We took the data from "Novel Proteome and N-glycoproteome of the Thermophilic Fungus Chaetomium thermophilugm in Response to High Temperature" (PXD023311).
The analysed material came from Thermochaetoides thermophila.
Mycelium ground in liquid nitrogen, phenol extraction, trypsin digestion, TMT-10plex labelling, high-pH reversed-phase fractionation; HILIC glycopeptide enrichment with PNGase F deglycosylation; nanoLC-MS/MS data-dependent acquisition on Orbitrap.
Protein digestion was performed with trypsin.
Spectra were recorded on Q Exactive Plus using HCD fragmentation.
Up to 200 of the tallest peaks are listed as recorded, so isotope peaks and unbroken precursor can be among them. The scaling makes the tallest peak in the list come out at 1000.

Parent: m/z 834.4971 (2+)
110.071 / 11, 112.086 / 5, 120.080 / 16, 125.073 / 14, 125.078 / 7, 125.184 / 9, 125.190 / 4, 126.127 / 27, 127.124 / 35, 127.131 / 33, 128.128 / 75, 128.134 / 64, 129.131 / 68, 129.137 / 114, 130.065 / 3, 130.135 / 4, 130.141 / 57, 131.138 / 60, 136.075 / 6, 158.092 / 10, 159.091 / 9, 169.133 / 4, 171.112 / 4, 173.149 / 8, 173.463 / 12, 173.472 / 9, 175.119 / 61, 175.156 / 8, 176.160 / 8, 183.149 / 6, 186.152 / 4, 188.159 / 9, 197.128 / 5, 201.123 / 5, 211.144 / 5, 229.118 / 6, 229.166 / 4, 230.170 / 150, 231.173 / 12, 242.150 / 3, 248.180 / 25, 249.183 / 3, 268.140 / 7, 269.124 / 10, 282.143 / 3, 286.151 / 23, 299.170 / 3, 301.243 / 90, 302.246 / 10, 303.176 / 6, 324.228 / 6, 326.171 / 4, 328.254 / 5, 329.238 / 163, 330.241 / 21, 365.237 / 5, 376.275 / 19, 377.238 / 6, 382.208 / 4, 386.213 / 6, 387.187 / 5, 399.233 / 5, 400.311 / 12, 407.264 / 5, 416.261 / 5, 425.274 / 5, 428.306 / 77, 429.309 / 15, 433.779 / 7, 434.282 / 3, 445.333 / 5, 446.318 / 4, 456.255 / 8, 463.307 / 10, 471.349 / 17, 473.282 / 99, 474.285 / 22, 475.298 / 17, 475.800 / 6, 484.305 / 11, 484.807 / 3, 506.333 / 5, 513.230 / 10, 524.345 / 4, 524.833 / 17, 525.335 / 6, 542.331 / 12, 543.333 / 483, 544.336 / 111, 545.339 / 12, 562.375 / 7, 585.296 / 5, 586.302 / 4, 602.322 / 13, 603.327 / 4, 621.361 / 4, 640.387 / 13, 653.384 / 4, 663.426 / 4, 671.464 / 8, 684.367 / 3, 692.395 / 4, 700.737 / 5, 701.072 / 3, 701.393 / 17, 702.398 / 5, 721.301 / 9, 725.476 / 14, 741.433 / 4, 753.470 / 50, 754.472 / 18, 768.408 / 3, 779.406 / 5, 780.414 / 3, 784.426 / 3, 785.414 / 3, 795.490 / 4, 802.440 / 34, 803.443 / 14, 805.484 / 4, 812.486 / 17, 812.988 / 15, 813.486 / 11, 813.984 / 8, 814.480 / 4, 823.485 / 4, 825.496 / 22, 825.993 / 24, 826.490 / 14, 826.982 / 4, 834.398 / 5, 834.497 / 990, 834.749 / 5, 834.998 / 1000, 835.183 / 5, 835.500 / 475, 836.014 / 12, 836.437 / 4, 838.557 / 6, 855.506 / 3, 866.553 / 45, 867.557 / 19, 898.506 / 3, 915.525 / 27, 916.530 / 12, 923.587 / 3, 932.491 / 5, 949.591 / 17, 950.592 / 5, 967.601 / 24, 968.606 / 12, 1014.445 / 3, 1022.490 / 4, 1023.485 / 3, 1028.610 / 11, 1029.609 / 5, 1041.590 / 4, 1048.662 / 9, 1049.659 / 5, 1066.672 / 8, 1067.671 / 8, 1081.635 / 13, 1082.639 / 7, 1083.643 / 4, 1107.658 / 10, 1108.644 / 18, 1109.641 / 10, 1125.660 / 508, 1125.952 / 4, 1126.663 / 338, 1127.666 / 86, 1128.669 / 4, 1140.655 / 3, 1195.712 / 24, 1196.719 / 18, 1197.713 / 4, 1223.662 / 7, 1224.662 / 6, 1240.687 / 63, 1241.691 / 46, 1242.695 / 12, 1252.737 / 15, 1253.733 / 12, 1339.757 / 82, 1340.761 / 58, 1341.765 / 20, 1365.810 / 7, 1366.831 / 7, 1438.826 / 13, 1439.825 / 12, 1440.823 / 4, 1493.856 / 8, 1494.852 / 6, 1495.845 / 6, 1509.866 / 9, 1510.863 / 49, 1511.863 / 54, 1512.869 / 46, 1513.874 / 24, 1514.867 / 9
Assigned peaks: 175.119 = y1 +R; 303.176 = y2 +Q; 416.261 = y3 +L; 473.282 = y4 +G; 602.322 = y5 +E; 701.393 = y6 +V; 802.440 = y7 +T; 915.525 = y8 +L; 1028.610 = y9 +L; 1125.660 = y10 +P; 1240.687 = y11 +D; 1339.757 = y12 +V; 329.238 = b1 +[TMT6plex]-V; 428.306 = b2 +V; 543.333 = b3 +D; 640.387 = b4 +P; 753.470 = b5 +L; 866.553 = b6 +L; 967.601 = b7 +T; 1066.672 = b8 +V; 1195.712 = b9 +E; 1252.737 = b10 +G; 1365.810 = b11 +L; 158.092 = y1-NH3; 286.151 = y2-NH3; 399.233 = y3-NH3; 456.255 = y4-NH3; 585.296 = y5-NH3; 684.367 = y6-NH3; 784.426 = y7-H2O; 785.414 = y7-NH3; 1107.658 = y10-H2O; 1108.644 = y10-NH3; 1223.662 = y11-NH3; 949.591 = b7-H2O; 1048.662 = b8-H2O; 301.243 = a1; 400.311 = a2; 725.476 = a5; 838.557 = a6; 825.496 = p-H2O 2+; 834.497 = p 2+; 171.112 = internal GL; 183.149 = internal PL-CO; 201.123 = internal TV; 211.144 = internal PL; 229.118 = internal VE; 242.150 = internal LQ; 299.170 = internal GLQ; 324.228 = internal PLL; 326.171 = internal DPL; 387.187 = internal TVEG; 425.274 = internal PLLT; 524.345 = internal PLLTV; 653.384 = internal PLLTVE; 112.086 = Imm-R-NH3; 230.170 = whole tag; 126.127 = tag reporter; 127.124 = tag reporter; 127.131 = tag reporter; 128.128 = tag reporter; 128.134 = tag reporter; 129.131 = tag reporter; 129.137 = tag reporter; 130.135 = tag reporter; 130.141 = tag reporter; 131.138 = tag reporter; 231.173 = whole tag iso1; 302.246 = a1 iso1; 330.241 = b1 iso1; 429.309 = b2 iso1; 474.285 = y4 iso1; 544.336 = b3 iso1; 545.339 = b3 iso2; 603.327 = y5 iso1; 702.398 = y6 iso1; 754.472 = b5 iso1; 803.443 = y7 iso1; 825.993 = p-H2O 2+ iso1; 826.490 = p-H2O 2+ iso2; 834.998 = p 2+ iso1; 835.500 = p 2+ iso2; 867.557 = b6 iso1; 916.530 = y8 iso1; 950.592 = b7-H2O iso1; 968.606 = b7 iso1; 1029.609 = y9 iso1; 1049.659 = b8-H2O iso1; 1067.671 = b8 iso1; 1109.641 = y10-NH3 iso1; 1126.663 = y10 iso1; 1127.666 = y10 iso2; 1128.669 = y10 iso3; 1196.719 = b9 iso1; 1197.713 = b9 iso2; 1224.662 = y11-NH3 iso1; 1241.691 = y11 iso1; 1242.695 = y11 iso2; 1253.733 = b10 iso1; 1340.761 = y12 iso1; 1341.765 = y12 iso2
ID: [TMT6plex]-VVDPLLTVEGLQR
How sure: 99%
Calculated mass: 1666.9821 Da | Mass error: -1.4 ppm | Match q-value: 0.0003 | Order not fixed by the main ion series: none